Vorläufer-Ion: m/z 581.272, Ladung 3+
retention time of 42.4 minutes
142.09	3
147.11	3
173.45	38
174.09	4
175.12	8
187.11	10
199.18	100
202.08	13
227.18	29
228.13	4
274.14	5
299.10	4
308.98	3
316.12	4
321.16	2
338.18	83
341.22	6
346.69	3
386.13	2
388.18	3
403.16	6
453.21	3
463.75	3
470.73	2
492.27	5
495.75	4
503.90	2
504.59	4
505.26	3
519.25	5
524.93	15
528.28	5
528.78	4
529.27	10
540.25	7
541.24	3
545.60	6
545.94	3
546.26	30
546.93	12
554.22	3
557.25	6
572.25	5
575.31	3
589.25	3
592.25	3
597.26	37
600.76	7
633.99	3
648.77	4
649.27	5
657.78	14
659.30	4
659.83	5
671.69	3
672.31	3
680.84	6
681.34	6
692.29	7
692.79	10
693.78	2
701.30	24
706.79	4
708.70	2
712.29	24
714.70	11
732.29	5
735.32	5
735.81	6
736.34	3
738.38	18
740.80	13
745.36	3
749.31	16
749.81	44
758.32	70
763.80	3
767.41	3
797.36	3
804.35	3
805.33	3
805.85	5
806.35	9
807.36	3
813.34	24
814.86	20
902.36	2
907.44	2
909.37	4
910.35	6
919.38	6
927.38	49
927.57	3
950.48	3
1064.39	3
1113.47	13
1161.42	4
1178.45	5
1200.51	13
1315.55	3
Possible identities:
#1 IINSNSK[Carboxymethyl]NTDGSDYR, probability 0.75
Identified fragments: 174.09 = internal-NS-CO, 175.12 = y1, 199.18 = a2, 202.08 = internal-NS, 227.18 = b2, 228.13 = internal-IN, 274.14 = internal-SK[Carboxymethyl], 316.12 = internal-NSN, 321.16 = y2-NH3, 338.18 = y2, 341.22 = b3, 388.18 = internal-NSK[Carboxymethyl], 403.16 = internal-NSNS, 453.21 = y3, 557.25 = y9++, 592.25 = y10-NH3++, 597.26 = y5, 600.76 = y10++, 648.77 = y11-H2O++, 649.27 = y11-NH3++, 657.78 = y11++, 692.29 = y12-H2O++, 692.79 = y12-NH3++, 701.30 = y12++, 712.29 = y6, 749.31 = y13-H2O++, 749.81 = y13-NH3++, 758.32 = y13++, 805.85 = y14-H2O++, 806.35 = y14-NH3++, 813.34 = y7, 814.86 = y14++, 909.37 = y8-H2O, 910.35 = y8-NH3, 927.38 = y8, 1113.47 = y9, 1200.51 = y10

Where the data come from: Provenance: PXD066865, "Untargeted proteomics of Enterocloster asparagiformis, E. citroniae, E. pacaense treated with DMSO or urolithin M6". Recorded for this sample: material: cell lysate; treatment: vehicle (DMSO); time: 4 h. The enzyme used for digestion was trypsin. The data come from Orbitrap Fusion.